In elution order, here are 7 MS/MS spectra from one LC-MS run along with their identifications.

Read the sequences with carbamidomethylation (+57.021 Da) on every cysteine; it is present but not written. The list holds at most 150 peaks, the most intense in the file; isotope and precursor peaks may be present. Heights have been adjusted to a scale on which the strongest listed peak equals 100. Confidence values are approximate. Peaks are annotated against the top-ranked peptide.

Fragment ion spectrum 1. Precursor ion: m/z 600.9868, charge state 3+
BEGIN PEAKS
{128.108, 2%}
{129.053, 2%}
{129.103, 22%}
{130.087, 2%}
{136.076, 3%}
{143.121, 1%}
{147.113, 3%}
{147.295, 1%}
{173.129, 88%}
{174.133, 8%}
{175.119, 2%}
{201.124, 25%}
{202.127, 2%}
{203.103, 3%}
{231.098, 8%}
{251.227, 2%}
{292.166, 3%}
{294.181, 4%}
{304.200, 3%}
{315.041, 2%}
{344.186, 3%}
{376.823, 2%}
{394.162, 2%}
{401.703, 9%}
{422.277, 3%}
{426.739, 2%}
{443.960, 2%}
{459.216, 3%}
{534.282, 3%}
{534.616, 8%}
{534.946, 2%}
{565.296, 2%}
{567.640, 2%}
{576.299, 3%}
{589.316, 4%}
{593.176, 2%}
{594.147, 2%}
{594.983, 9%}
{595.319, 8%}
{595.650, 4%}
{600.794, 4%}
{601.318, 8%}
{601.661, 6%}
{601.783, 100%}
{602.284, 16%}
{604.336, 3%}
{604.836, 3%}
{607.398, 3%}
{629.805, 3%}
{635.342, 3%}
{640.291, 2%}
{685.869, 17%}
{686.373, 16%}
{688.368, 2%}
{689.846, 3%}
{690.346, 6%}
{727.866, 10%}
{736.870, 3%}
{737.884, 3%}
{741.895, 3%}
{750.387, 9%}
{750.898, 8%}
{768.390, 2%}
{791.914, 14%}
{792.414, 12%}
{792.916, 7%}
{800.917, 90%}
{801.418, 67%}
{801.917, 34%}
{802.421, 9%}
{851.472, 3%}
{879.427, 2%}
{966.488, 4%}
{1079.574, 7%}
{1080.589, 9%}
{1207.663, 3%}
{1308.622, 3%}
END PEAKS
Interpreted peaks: 129.103 (y1-18), 130.087 (y1-17), 136.076 (immonium Y), 147.113 (y1), 173.129 (a2), 174.133 (a2 iso1), 201.124 (b2), 202.127 (b2 iso1), 203.103 (internal TE-28), 231.098 (internal TE), 292.166 (internal YK), 294.181 (y2), 304.200 (y5(2+)), 394.162 (internal TEY), 422.277 (y3), 534.282 (y13(3+)), 594.983 (prec-18(3+)), 595.319 (prec-18(3+) iso1), 595.650 (prec-18(3+) iso2), 604.336 (y10(2+)), 604.836 (y10(2+) iso1), 607.398 (y5), 685.869 (y11(2+)), 686.373 (y11(2+) iso1), 690.346 (b12(2+)), 750.387 (y12(2+)), 791.914 (y13-18(2+)), 792.414 (y13-18(2+) iso1), 792.916 (y13-18(2+) iso2), 800.917 (y13(2+)), 801.418 (y13(2+) iso1), 801.917 (y13(2+) iso2), 802.421 (y13(2+) iso3), 851.472 (y7), 966.488 (y8), 1079.574 (y9), 1207.663 (y10)
Proposed peptide: TVTEYKIDEDGKKFK, 0.99
Modifications: none
Chemical formula: C81H129N19O27
Theoretical neutral mass: 1799.9305 Da

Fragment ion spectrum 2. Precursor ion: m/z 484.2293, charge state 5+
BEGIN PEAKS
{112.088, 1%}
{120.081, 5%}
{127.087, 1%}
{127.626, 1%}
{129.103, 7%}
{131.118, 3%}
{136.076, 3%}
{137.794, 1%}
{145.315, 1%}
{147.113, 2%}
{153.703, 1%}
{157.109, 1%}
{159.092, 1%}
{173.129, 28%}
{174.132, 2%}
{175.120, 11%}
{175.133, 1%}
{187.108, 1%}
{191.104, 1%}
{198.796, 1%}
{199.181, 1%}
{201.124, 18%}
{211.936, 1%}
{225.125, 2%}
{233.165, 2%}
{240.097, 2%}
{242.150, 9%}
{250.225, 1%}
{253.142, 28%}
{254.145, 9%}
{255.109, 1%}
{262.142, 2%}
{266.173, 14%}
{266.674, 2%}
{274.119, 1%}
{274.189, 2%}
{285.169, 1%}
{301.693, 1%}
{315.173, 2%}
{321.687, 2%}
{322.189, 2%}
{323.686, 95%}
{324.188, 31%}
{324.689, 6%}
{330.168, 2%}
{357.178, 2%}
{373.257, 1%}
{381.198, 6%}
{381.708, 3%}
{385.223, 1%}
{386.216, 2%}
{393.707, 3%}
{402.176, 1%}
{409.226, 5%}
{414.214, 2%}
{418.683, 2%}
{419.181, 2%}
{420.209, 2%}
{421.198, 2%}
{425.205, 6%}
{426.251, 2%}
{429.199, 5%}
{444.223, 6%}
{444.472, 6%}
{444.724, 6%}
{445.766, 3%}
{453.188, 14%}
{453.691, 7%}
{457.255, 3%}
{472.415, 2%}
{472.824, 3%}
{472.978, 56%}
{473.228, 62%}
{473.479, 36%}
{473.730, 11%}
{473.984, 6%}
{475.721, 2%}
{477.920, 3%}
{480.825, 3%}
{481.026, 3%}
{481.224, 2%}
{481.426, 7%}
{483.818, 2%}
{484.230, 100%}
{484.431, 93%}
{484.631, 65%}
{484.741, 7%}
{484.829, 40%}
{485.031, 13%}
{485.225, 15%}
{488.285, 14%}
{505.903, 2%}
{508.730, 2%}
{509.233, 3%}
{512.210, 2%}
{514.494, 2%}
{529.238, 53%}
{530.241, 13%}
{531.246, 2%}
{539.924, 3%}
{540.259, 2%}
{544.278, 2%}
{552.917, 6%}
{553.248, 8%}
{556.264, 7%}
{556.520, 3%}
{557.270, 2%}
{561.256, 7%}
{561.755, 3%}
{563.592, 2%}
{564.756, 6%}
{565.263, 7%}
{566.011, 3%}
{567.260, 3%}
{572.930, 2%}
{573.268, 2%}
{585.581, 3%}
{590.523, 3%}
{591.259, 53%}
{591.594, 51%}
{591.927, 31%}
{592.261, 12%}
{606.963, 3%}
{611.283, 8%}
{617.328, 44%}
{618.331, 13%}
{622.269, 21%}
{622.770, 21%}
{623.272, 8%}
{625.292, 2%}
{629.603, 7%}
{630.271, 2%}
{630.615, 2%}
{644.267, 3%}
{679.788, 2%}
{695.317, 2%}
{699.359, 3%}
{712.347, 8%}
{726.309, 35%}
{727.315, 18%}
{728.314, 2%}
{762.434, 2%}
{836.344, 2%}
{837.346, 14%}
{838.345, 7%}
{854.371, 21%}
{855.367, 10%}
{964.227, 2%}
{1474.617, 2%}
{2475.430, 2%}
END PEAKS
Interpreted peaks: 112.088 (immonium R-17), 157.109 (y1-18), 159.092 (immonium W), 175.120 (y1), 266.173 (y4(2+)), 266.674 (y4(2+) iso1), 285.169 (b3), 315.173 (y5-17(2+)), 323.686 (y5(2+)), 324.188 (y5(2+) iso1), 324.689 (y5(2+) iso2), 381.198 (y6(2+)), 385.223 (internal DRL), 386.216 (a4), 414.214 (b4), 429.199 (b8(2+)), 480.825 (prec-17(5+)), 481.026 (prec-17(5+) iso1), 481.224 (prec-17(5+) iso2), 484.230 (prec(5+)), 484.431 (prec(5+) iso1), 484.631 (prec(5+) iso2), 484.829 (prec(5+) iso3), 512.210 (b5-17), 529.238 (b5), 530.241 (b5 iso1), 531.246 (b5 iso2), 539.924 (y13(3+)), 540.259 (y13(3+) iso1), 552.917 (b14(3+)), 553.248 (b14(3+) iso1), 561.256 (y9(2+)), 561.755 (y9(2+) iso1), 591.259 (b15(3+)), 591.594 (b15(3+) iso1), 591.927 (b15(3+) iso2), 592.261 (b15(3+) iso3), 629.603 (b16(3+)), 644.267 (b6)
Proposed peptide: RGAEDDRGPWRNMDDDRLSR, 0.99
Modifications: none
Chemical formula: C96H153N37O35S
Theoretical neutral mass: 2416.1051 Da

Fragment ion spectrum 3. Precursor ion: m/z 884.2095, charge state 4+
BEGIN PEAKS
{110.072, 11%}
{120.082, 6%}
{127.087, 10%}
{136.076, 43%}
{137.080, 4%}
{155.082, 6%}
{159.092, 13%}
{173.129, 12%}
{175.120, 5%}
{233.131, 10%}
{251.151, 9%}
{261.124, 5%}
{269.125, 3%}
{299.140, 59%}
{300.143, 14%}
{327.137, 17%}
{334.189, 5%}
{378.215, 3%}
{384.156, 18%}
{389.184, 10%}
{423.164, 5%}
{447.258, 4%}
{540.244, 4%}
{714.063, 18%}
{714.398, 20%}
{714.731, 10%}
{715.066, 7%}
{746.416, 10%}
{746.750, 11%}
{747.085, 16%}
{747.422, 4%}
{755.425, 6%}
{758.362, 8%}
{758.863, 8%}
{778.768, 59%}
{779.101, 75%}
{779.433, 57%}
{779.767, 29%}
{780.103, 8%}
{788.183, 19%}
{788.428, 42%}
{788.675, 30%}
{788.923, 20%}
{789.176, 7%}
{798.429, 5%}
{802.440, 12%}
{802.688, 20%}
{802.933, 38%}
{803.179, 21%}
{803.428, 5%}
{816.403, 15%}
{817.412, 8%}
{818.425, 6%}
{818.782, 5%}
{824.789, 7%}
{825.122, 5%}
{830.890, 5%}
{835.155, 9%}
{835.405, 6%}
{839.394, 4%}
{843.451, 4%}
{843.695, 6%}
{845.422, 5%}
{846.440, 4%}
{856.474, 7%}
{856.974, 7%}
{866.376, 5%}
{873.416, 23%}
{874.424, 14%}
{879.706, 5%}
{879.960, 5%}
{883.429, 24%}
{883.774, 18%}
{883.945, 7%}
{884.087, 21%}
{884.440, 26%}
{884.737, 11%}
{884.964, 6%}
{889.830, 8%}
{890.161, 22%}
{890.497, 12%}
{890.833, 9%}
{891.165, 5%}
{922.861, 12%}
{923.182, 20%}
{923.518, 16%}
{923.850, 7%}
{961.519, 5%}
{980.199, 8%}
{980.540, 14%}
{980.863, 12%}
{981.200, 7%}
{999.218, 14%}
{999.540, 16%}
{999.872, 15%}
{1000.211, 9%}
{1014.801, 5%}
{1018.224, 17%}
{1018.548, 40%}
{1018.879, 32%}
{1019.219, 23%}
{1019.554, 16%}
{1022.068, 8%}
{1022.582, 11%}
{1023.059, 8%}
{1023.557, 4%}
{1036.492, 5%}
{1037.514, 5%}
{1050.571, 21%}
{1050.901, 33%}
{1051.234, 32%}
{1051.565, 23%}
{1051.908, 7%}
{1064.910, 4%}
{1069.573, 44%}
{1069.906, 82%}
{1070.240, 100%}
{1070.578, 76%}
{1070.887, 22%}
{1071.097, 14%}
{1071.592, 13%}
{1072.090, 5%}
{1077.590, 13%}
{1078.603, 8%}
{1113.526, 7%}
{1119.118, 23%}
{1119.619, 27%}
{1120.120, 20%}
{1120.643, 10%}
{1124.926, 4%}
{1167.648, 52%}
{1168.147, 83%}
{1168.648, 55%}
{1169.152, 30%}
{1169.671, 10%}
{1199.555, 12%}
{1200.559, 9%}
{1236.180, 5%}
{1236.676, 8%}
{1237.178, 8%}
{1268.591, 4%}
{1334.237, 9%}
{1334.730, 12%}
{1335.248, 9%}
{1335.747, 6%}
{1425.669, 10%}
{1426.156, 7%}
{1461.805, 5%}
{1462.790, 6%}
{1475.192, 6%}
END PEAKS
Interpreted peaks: 110.072 (immonium H), 127.087 (internal GP-28), 136.076 (immonium Y), 137.080 (immonium Y iso1), 155.082 (internal GP), 159.092 (immonium W), 175.120 (y1), 233.131 (internal YP-28), 261.124 (internal YP), 269.125 (internal GPGG), 299.140 (a2), 300.143 (a2 iso1), 327.137 (b2), 334.189 (internal PVH), 378.215 (y6(2+)), 384.156 (b3), 714.063 (y18(3+)), 714.398 (y18(3+) iso1), 714.731 (y18(3+) iso2), 715.066 (y18(3+) iso3), 746.416 (y19(3+)), 746.750 (y19(3+) iso1), 747.085 (y19(3+) iso2), 747.422 (y19(3+) iso3), 755.425 (y6), 778.768 (y20(3+)), 779.101 (y20(3+) iso1), 779.433 (y20(3+) iso2), 779.767 (y20(3+) iso3), 866.376 (b9), 879.706 (prec-17(4+)), 879.960 (prec-17(4+) iso1), 889.830 (y23(3+)), 890.161 (y23(3+) iso1), 890.497 (y23(3+) iso2), 890.833 (y23(3+) iso3), 922.861 (y24(3+)), 980.199 (y26(3+)), 980.540 (y26(3+) iso1), 999.218 (y27(3+)), 1018.224 (y28(3+)), 1022.068 (y17(2+)), 1050.571 (y29(3+)), 1050.901 (y29(3+) iso1), 1051.234 (y29(3+) iso2), 1051.565 (y29(3+) iso3), 1069.573 (y30(3+)), 1069.906 (y30(3+) iso1), 1070.240 (y30(3+) iso2), 1070.578 (y30(3+) iso3), 1077.590 (y9), 1119.118 (y19(2+)), 1119.619 (y19(2+) iso1), 1120.120 (y19(2+) iso2), 1167.648 (y20(2+)), 1168.147 (y20(2+) iso1), 1168.648 (y20(2+) iso2), 1169.152 (y20(2+) iso3), 1199.555 (b12), 1200.559 (b12 iso1), 1236.180 (y21(2+)), 1236.676 (y21(2+) iso1), 1237.178 (y21(2+) iso2), 1334.237 (y23(2+)), 1334.730 (y23(2+) iso1)
Proposed peptide: YYGPGGGDVPVHPPPPLYPLRPEPPQPPISWR via the M+1 peak, 0.90
Modifications: none
Chemical formula: C169H242N42O42
Theoretical neutral mass: 3531.8092 Da

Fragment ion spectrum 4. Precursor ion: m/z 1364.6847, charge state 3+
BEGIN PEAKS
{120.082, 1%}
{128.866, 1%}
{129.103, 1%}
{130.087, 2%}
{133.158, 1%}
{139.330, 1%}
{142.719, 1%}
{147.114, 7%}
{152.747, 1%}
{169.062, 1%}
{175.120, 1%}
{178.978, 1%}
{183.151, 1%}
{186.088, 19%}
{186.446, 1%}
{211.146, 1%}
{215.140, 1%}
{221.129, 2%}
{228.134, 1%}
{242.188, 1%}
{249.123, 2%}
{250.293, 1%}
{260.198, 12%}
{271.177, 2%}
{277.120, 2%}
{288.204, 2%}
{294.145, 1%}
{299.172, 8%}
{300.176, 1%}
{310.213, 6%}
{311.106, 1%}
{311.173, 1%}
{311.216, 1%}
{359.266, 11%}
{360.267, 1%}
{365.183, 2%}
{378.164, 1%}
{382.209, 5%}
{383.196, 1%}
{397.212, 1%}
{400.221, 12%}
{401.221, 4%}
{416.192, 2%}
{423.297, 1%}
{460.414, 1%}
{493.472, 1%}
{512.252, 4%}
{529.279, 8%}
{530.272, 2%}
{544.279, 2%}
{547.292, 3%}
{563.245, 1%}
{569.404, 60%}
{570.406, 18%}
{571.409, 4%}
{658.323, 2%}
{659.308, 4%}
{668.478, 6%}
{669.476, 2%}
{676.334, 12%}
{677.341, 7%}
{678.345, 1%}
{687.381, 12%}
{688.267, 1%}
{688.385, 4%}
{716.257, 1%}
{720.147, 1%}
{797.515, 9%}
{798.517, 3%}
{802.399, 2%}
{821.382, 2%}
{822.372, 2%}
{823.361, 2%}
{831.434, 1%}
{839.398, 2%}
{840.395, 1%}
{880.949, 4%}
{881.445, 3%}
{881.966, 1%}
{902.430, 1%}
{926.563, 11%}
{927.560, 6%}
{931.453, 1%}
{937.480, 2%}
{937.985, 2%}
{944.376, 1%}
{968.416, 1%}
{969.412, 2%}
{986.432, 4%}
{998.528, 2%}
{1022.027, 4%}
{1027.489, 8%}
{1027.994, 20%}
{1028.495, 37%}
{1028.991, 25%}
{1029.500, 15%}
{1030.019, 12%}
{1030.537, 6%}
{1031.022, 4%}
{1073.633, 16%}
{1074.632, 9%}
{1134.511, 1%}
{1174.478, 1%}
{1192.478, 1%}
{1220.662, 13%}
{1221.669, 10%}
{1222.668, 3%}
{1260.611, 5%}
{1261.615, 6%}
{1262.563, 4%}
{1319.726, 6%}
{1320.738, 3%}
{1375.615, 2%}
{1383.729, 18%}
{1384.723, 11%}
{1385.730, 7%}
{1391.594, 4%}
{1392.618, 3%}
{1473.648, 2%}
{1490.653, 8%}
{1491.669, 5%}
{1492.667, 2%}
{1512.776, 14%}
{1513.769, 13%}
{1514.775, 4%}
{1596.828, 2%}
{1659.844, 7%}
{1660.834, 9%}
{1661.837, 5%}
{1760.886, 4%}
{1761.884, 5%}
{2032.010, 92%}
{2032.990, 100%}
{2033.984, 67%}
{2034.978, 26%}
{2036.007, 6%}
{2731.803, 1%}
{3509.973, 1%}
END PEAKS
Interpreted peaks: 120.082 (immonium F), 129.103 (y1-18), 130.087 (y1-17), 147.114 (y1), 242.188 (y2-18), 260.198 (y2), 299.172 (internal ANI), 300.176 (internal ANI iso1), 310.213 (internal VPI), 311.216 (internal VPI iso1), 359.266 (y3), 360.267 (y3 iso1), 378.164 (internal TFE), 400.221 (internal ANIT), 401.221 (internal ANIT iso1), 423.297 (internal PIVI), 569.404 (y5), 570.406 (y5 iso1), 571.409 (y5 iso2), 668.478 (y6), 669.476 (y6 iso1), 797.515 (y7), 798.517 (y7 iso1), 880.949 (y14(2+)), 881.445 (y14(2+) iso1), 926.563 (y8), 927.560 (y8 iso1), 937.480 (y15(2+)), 937.985 (y15(2+) iso1), 1030.019 (y17(2+)), 1073.633 (y9), 1074.632 (y9 iso1), 1220.662 (y10), 1221.669 (y10 iso1), 1222.668 (y10 iso2), 1319.726 (y11-64), 1320.738 (y11-64 iso1), 1383.729 (y11), 1384.723 (y11 iso1), 1385.730 (y11 iso2), 1512.776 (y12), 1513.769 (y12 iso1), 1514.775 (y12 iso2), 1659.844 (y13), 1660.834 (y13 iso1), 1661.837 (y13 iso2), 1760.886 (y14), 1761.884 (y14 iso1)
Proposed peptide: LMEVCKEKDFSPEALKKANITFEYM(+15.99)FEEVPIVIK, 0.90
Modifications: oxidation on M25
Chemical formula: C187H295N41O55S3
Theoretical neutral mass: 4091.0709 Da

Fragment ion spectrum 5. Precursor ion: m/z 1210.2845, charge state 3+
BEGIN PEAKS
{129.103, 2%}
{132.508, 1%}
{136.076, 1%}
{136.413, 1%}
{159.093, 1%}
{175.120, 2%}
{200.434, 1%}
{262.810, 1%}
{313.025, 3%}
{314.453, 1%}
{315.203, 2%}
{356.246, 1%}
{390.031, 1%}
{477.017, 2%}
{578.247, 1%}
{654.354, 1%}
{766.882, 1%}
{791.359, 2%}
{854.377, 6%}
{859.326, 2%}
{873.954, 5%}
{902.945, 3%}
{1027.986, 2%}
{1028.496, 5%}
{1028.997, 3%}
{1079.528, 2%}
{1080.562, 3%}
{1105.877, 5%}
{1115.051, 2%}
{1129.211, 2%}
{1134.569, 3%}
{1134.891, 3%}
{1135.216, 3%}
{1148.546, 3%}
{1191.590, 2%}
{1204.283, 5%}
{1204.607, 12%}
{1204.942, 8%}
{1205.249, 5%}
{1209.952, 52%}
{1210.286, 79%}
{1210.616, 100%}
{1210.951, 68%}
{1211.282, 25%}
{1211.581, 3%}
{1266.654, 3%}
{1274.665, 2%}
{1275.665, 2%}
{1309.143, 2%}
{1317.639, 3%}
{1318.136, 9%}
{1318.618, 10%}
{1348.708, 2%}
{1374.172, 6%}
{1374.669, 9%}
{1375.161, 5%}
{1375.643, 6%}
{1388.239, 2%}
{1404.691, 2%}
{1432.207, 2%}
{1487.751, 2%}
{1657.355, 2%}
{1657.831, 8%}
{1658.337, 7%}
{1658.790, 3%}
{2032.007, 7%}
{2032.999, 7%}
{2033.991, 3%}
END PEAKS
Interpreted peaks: 136.076 (immonium Y), 159.093 (immonium W), 175.120 (y1), 315.203 (b3), 766.882 (y12(2+)), 854.377 (y6), 873.954 (y14(2+)), 1028.496 (y17(2+)), 1028.997 (y17(2+) iso1), 1080.562 (y8), 1204.283 (prec-17(3+)), 1204.607 (prec-17(3+) iso1), 1204.942 (prec-17(3+) iso2), 1209.952 (prec(3+)), 1210.286 (prec(3+) iso1), 1210.616 (prec(3+) iso2), 1210.951 (prec(3+) iso3), 1266.654 (y10), 1274.665 (b23(2+)), 1317.639 (y22(2+)), 1318.136 (y22(2+) iso1), 1374.172 (y23(2+)), 1374.669 (y23(2+) iso1), 1375.161 (y23(2+) iso2), 1657.355 (y28(2+))
Proposed peptide: KVSPNELILGWYATGHDITEHSVLIHEYYSR via the M+1 peak, 0.90
Modifications: none
Chemical formula: C166H247N43O49
Theoretical neutral mass: 3626.8158 Da

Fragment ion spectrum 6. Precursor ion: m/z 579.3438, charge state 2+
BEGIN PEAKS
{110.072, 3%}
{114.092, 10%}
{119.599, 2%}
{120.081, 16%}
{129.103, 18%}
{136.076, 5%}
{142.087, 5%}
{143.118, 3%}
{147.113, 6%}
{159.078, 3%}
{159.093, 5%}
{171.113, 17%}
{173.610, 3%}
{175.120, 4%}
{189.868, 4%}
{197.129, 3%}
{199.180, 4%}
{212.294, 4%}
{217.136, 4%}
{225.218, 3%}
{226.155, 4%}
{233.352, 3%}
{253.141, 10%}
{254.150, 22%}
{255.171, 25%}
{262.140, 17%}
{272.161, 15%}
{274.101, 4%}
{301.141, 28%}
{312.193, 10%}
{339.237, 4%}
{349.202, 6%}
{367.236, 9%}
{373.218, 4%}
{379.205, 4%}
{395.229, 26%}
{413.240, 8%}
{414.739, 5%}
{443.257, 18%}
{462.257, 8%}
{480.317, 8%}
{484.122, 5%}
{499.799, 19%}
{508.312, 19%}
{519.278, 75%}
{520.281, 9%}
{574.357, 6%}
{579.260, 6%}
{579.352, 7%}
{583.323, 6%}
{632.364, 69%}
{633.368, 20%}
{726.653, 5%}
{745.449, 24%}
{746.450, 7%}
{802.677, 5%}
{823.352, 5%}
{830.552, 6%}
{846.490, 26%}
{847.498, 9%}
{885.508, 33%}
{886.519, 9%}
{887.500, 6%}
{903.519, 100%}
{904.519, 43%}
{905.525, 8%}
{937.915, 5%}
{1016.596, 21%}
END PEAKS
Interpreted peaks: 114.092 (a1), 129.103 (y1-18), 142.087 (b1), 143.118 (internal IG-28), 147.113 (y1), 159.078 (internal GT), 171.113 (internal IG), 254.150 (internal IGT-18), 255.171 (b2), 262.140 (y2), 272.161 (internal IGT), 312.193 (b3), 395.229 (b4-18), 413.240 (b4), 443.257 (y9-18(2+)), 462.257 (y4), 499.799 (y10-18(2+)), 508.312 (b5-18), 519.278 (y5), 520.281 (y5 iso1), 632.364 (y6), 633.368 (y6 iso1), 745.449 (y7), 746.450 (y7 iso1), 846.490 (y8), 847.498 (y8 iso1), 885.508 (y9-18), 903.519 (y9), 904.519 (y9 iso1), 905.525 (y9 iso2), 1016.596 (y10)
Proposed peptide: (+42.01)-VIGTLLGTVDK, 0.99
Modifications: acetylation on the N-terminus
Chemical formula: C52H92N12O17
Theoretical neutral mass: 1156.6703 Da

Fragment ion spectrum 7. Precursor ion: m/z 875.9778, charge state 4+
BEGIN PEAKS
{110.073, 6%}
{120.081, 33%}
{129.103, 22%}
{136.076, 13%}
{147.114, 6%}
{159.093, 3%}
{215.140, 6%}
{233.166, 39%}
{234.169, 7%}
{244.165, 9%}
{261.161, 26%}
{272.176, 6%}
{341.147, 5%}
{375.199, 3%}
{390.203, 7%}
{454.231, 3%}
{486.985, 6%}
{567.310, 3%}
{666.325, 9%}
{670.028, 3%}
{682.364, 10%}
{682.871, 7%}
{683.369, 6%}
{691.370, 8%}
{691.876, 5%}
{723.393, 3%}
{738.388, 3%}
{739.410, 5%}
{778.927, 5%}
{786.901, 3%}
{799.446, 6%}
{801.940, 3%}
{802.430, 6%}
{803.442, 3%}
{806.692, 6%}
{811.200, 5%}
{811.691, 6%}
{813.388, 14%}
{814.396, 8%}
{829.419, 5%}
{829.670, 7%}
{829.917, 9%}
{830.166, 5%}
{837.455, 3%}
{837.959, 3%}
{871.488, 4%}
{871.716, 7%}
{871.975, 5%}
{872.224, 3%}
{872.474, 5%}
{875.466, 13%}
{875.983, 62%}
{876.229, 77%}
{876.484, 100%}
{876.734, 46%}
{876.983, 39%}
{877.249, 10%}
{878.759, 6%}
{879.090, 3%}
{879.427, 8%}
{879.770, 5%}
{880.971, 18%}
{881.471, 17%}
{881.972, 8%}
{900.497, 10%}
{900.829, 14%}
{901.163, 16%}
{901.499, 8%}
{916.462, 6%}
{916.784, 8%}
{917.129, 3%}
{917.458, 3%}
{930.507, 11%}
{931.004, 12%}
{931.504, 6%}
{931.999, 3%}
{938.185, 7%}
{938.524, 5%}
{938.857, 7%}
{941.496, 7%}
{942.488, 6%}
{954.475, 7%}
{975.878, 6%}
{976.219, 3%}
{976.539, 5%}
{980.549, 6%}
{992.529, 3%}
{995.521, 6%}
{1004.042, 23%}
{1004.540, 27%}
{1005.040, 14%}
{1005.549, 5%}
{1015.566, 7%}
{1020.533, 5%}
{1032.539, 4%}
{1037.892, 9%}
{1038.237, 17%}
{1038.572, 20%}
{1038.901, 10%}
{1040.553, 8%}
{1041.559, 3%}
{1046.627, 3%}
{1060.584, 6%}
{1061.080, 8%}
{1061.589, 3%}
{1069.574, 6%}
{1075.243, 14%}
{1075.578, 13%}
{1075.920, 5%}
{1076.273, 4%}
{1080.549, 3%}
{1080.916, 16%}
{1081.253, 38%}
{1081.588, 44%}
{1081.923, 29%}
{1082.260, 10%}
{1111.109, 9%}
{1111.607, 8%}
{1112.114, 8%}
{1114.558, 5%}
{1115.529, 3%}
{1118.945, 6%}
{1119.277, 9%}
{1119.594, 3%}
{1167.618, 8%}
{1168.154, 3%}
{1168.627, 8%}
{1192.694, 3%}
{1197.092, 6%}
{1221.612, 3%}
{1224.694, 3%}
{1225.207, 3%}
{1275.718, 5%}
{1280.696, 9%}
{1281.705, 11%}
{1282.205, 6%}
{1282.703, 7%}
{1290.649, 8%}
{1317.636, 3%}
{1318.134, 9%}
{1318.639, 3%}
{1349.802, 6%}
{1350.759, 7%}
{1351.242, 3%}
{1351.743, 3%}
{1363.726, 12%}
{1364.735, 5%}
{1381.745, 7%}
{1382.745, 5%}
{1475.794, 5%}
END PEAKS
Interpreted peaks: 110.073 (immonium H), 120.081 (immonium F), 129.103 (y1-18), 136.076 (immonium Y), 147.114 (y1), 215.140 (internal LT), 233.166 (a2), 234.169 (a2 iso1), 261.161 (b2), 375.199 (y3), 390.203 (b3), 666.325 (y5), 682.364 (b12-18(2+)), 682.871 (b12-18(2+) iso1), 683.369 (b12-18(2+) iso2), 691.370 (b12(2+)), 691.876 (b12(2+) iso1), 801.940 (y13(2+)), 802.430 (b7), 813.388 (y6), 814.396 (y6 iso1), 837.455 (y14(2+)), 837.959 (y14(2+) iso1), 871.488 (prec-18(4+)), 871.716 (prec-17(4+)), 871.975 (y15-18(2+)), 872.474 (y15-18(2+) iso1), 875.983 (prec(4+)), 876.229 (prec(4+) iso1), 876.484 (prec(4+) iso2), 876.734 (prec(4+) iso3), 880.971 (y15(2+)), 881.471 (y15(2+) iso1), 881.972 (y15(2+) iso2), 900.497 (y23(3+)), 900.829 (y23(3+) iso1), 901.163 (y23(3+) iso2), 901.499 (y23(3+) iso3), 930.507 (y16(2+)), 931.004 (y16(2+) iso1), 931.504 (y16(2+) iso2), 931.999 (y16(2+) iso3), 938.185 (y24(3+)), 938.524 (y24(3+) iso1), 938.857 (y24(3+) iso2), 941.496 (y7), 975.878 (y25(3+)), 976.219 (y25(3+) iso1), 995.521 (y17-17(2+)), 1004.042 (y17(2+)), 1004.540 (y17(2+) iso1), 1005.040 (y17(2+) iso2), 1005.549 (y17(2+) iso3), 1037.892 (y27(3+)), 1040.553 (y8), 1041.559 (y8 iso1), 1060.584 (y18(2+)), 1061.080 (y18(2+) iso1), 1061.589 (y18(2+) iso2), 1080.916 (b28(3+)), 1081.253 (b28(3+) iso1), 1081.588 (b28(3+) iso2), 1081.923 (b28(3+) iso3), 1111.109 (y19(2+)), 1111.607 (y19(2+) iso1), 1112.114 (y19(2+) iso2), 1118.945 (b29(3+)), 1119.277 (b29(3+) iso1), 1167.618 (b10), 1168.627 (b10 iso1), 1280.696 (b11), 1281.705 (y22(2+)), 1282.205 (y22(2+) iso1), 1282.703 (y22(2+) iso2), 1290.649 (y10), 1363.726 (b12-18), 1364.735 (b12-18 iso1), 1381.745 (b12), 1382.745 (b12 iso1)
Proposed peptide: FLEGELIHDLLTIFVSAKLASYVKFYQNNK, 0.99
Modifications: none
Chemical formula: C166H254N38O45
Theoretical neutral mass: 3499.8755 Da

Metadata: Sample species: Homo sapiens. enzyme=trypsin. Frag. method: HCD.